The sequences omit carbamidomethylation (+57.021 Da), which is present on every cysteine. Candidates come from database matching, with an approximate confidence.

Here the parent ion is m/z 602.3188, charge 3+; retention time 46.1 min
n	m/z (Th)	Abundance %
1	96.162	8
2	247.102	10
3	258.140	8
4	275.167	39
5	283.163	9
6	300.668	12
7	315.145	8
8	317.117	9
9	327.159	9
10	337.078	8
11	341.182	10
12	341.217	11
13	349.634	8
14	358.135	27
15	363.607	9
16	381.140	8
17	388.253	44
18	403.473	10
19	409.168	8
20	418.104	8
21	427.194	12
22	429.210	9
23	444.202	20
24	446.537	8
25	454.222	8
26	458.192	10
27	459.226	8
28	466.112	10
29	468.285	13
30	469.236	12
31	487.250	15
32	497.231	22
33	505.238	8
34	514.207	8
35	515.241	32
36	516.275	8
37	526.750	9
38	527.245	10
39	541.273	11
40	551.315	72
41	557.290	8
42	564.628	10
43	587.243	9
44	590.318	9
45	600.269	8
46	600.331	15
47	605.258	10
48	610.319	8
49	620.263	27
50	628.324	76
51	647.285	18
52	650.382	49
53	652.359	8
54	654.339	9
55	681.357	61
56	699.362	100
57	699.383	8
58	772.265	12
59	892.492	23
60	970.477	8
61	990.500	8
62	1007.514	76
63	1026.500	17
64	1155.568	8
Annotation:
b2 258.140
y3 275.167
b7-H2O²⁺ 341.182
internal DGGQ 358.135
y4 388.253
b4 444.202
a5 487.250
b5-H2O 497.231
b5 515.241
y5 551.315
a6 600.331
b6-H2O 610.319
b6 628.324
y6 650.382
b7-H2O 681.357
b7 699.362
y9 892.492
b10 970.477
y10 1007.514
b12 1155.568
Peptide call: KEADAIAVDGGQVYIAGK (confidence 0.50); KEADALAVDGGQVYIAGK (confidence 0.50)
The I/L forms fit the peaks equally well.

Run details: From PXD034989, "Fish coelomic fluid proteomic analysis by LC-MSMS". The proteins were cleaved with trypsin. The data come from timsTOF Pro.